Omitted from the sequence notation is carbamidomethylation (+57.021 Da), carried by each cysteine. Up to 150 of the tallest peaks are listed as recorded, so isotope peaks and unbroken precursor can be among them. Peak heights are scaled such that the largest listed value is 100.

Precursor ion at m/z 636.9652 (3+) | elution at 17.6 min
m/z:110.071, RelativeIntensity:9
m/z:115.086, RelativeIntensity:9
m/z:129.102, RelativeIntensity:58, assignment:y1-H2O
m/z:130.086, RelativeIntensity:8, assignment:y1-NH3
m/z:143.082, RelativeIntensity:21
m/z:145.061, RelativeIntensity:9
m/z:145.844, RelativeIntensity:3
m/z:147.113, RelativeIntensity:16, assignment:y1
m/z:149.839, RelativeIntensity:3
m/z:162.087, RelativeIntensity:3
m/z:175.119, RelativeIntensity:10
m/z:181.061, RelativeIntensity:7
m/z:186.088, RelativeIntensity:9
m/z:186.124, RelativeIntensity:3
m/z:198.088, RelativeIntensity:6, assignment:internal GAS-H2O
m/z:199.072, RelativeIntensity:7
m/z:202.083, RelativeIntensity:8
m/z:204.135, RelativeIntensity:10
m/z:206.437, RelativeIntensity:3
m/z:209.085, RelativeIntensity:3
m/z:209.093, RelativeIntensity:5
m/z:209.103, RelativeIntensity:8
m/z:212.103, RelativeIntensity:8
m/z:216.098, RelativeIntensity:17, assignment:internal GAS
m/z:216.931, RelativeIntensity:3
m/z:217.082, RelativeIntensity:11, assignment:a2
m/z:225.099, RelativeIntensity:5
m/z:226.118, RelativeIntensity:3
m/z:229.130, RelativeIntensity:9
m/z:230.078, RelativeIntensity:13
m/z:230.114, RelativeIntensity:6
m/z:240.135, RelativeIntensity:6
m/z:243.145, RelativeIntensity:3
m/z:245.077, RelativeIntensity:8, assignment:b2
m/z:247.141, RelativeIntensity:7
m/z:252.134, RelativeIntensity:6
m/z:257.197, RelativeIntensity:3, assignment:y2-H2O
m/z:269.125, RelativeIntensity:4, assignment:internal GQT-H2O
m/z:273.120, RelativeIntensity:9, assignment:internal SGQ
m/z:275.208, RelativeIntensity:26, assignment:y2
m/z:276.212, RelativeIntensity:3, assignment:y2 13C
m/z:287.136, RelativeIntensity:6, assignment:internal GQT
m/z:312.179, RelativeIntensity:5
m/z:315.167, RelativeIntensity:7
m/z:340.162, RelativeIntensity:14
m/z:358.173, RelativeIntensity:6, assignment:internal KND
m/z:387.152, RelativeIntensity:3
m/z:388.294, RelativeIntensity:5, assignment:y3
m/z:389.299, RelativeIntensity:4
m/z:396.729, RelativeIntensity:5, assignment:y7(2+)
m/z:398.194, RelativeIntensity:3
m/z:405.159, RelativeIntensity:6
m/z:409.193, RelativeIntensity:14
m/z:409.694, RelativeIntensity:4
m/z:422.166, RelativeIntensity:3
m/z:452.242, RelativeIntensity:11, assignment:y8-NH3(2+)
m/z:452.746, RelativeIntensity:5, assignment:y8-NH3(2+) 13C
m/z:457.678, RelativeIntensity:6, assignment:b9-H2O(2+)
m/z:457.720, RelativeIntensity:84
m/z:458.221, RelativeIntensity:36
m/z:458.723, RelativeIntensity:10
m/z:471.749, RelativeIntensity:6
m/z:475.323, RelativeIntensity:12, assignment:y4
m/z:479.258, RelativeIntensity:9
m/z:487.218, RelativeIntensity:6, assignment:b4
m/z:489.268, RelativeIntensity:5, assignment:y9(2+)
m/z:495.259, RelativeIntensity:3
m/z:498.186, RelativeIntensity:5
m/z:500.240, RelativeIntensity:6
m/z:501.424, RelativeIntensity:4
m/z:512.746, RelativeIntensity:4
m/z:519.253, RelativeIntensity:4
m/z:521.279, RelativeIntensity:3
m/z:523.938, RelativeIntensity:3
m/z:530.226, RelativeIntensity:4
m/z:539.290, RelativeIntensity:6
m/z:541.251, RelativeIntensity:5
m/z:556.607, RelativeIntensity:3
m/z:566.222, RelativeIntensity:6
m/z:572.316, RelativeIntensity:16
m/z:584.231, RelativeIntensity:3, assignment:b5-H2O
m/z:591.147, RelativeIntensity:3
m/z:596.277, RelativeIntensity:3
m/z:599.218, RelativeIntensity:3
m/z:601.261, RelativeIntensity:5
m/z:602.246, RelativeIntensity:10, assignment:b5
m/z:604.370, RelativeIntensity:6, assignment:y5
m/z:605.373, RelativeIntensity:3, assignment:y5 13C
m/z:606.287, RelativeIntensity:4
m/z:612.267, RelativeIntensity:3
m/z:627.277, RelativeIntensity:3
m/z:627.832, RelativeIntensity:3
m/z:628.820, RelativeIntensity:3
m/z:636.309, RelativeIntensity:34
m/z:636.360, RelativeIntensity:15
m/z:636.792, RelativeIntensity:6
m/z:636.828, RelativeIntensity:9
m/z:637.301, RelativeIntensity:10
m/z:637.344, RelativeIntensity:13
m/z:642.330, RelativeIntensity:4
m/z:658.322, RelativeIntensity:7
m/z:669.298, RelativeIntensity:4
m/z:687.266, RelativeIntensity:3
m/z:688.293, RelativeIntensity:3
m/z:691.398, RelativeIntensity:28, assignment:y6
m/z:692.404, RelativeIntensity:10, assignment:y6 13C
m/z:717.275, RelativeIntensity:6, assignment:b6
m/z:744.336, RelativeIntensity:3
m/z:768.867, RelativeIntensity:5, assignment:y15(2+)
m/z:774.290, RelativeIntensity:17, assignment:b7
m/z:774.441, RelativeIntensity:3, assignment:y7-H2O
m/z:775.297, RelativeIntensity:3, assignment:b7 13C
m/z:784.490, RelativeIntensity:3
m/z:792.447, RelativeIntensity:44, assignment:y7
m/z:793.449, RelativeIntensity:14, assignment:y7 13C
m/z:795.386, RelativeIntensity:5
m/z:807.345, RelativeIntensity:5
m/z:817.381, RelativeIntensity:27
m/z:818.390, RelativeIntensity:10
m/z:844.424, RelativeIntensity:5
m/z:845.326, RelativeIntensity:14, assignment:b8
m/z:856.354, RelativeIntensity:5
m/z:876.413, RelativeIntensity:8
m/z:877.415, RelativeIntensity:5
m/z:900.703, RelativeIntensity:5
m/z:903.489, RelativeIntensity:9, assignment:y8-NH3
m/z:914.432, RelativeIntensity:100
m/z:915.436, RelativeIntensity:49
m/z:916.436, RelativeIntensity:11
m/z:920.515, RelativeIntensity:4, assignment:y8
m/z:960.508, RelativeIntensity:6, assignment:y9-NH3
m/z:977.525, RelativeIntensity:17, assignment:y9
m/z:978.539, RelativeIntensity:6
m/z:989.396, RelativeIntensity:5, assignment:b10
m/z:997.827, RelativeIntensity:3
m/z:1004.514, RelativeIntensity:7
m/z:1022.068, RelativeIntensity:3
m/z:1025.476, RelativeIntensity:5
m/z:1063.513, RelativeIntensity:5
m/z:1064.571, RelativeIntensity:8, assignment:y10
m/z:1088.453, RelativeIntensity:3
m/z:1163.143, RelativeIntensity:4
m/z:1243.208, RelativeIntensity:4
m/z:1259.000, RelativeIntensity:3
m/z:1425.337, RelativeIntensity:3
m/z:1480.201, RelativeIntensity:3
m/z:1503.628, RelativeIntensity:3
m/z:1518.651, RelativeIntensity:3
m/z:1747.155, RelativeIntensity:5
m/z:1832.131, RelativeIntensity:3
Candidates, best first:
1. DEKNDN(deam)GASGQTSESIKK [firm]
Chemical formula: C75H125N23O35
Monoisotopic mass: 1907.8708 Da
Error: +1.5 ppm
Share of listed intensity explained: 33%
Organism: Homo sapiens
Precursor neutral mass: 1907.874 Da

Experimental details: The sample analysed here came from Homo sapiens. Recorded for this sample: clinical group: histologically normal; time: adult; material: CD8+ T cells; extract: SDS-PAGE gel protein fractionation; method: gel fractionation, LTQ Orbitrap Elite; fraction: 06. Digestion enzyme: trypsin. MS/MS fragmentation: HCD.